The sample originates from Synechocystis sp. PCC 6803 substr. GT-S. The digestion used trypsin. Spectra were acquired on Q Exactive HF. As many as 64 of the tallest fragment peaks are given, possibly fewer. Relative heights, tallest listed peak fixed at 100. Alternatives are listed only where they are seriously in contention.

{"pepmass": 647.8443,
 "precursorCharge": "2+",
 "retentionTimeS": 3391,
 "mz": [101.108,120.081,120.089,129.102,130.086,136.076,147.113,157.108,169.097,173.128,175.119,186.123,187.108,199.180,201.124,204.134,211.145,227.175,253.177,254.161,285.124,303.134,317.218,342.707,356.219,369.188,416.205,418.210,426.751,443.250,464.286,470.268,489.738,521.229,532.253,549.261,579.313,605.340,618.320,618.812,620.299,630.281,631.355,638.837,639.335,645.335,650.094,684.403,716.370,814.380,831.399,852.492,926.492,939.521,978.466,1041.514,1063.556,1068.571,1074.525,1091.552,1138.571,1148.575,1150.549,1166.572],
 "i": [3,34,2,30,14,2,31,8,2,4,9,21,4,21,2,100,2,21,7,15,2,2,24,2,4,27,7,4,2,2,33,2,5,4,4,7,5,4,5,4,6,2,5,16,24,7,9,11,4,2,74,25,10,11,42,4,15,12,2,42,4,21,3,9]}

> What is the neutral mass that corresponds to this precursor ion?
The expression (m/z − 1.00728) × 2 evaluates to 1293.674 Da.

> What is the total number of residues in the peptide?
The peptide is 11 residues long.

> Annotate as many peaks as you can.
m/z 101.11: imm. K
m/z 120.08: imm. F
m/z 129.10: y1-18
m/z 130.09: y1-17
m/z 136.08: imm. Y
m/z 147.11: y1
m/z 186.12: y2-18
m/z 187.11: y2-17
m/z 204.13: y2
m/z 254.16: b2
m/z 317.22: y3
m/z 369.19: b3
m/z 416.21: b7^2+
m/z 464.29: y4
m/z 489.74: b8^2+
m/z 532.25: b4
m/z 579.31: y5
m/z 638.84: parent-18^2+
m/z 639.34: parent-17^2+
m/z 645.34: b5
m/z 716.37: b6
m/z 814.38: b7-17
m/z 831.40: b7
m/z 926.49: y8
m/z 978.47: b8
m/z 1063.56: a9
m/z 1074.53: b9-17
m/z 1091.55: b9
m/z 1138.57: y10
m/z 1148.58: b10

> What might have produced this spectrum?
{"RPDYIADFLGK": "secure"}

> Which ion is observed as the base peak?
The ion y2 gives the peak at m/z 204.134; it corresponds to the last 2 residues (GK), charge 1+.

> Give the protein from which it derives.
Superoxide dismutase [Fe] (sodB, P77968), residues 175 to 185.